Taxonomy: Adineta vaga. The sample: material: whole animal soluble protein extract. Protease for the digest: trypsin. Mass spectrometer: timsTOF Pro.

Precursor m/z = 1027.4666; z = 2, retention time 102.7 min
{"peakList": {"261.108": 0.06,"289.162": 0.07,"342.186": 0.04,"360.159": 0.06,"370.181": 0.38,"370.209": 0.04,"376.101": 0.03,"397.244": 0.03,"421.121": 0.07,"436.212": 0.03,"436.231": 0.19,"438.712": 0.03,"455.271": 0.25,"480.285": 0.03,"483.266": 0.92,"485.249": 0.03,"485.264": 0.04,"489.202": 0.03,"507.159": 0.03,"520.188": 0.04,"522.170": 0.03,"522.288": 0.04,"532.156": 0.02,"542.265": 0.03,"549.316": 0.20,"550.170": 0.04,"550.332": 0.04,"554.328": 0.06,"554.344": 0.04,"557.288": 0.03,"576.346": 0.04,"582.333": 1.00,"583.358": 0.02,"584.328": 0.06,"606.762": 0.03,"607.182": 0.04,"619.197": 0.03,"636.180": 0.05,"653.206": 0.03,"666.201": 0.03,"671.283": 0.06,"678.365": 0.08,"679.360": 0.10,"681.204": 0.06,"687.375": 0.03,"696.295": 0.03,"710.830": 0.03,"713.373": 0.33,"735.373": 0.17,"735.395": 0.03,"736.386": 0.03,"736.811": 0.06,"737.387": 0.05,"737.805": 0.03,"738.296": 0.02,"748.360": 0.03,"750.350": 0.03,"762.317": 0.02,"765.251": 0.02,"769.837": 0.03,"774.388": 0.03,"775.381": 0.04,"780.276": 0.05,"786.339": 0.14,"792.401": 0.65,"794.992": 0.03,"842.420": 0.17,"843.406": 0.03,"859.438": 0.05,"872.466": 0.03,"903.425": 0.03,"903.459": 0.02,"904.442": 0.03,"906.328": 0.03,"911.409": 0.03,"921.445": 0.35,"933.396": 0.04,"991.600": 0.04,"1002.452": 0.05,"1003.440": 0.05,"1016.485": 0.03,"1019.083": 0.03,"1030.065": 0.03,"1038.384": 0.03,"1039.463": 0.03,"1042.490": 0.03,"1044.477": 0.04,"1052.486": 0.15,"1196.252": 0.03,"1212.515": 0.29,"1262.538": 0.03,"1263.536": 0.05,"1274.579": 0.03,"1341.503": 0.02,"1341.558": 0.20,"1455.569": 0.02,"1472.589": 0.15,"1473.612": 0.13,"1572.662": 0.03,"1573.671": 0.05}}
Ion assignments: 289.162: y2+ +NR; 436.231: y3+ +F; 549.316: y4+ +L; 678.365: y5+ +E; 735.373: y6+ +G; 792.401: y7+ +G; 921.445: y8+ +E; 1052.486: y9+ +M; 1212.515: y10+ +C(cam); 606.762: y10++; 1341.558: y11+ +E; 671.283: y11++; 1472.589: y12+ +M; 736.811: y12++; 786.339: y13++ +V; 370.181: b3+ +C(pyrocam)LL; 483.266: b4+ +I; 582.333: b5+ +V; 713.373: b6+ +M; 842.420: b7+ +E; 1002.452: b8+ +C(cam); 1262.538: b10+ +ME; 774.388: y7-H2O+; 775.381: y7-NH3+; 903.425: y8-H2O+; 1455.569: y12-NH3+; 342.186: a3+; 455.271: a4+; 360.159: internal-VME; 421.121: internal-MEC(cam); 520.188: internal-VMEC(cam); 1263.536: b10+ M+1
Leading candidate: C(pyrocam)LLIVMEC(cam)MEGGELFNR (confidence 70%)